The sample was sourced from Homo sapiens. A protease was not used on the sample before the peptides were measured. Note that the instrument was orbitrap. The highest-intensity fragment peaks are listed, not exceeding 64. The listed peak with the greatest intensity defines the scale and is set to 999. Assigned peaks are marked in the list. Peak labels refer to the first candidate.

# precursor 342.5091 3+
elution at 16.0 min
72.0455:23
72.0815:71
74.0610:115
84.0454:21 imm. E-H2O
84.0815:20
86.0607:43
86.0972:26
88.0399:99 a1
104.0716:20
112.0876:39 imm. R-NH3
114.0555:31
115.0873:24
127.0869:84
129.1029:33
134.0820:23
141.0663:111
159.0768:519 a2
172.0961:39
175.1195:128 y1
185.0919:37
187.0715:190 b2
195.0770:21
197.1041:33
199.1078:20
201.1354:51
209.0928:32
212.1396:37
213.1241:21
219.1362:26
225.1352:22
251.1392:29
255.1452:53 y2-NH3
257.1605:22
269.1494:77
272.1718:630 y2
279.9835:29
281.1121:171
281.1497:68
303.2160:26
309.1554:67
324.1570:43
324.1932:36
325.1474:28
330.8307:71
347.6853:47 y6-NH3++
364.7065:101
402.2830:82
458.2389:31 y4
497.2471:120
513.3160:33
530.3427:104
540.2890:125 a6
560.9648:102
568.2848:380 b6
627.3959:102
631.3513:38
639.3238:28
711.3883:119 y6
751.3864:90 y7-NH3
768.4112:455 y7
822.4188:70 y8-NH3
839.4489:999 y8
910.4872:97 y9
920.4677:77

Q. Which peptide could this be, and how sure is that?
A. DAAGPRGEPR - 99%

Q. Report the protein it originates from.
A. Activating molecule in BECN1-regulated autophagy protein 1 (AMBRA1, Q9C0C7), residues 1287 to 1296.

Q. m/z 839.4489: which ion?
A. The signal at m/z 839.4489 is annotated y8: the last 8 residues (AGPRGEPR), charge 1+.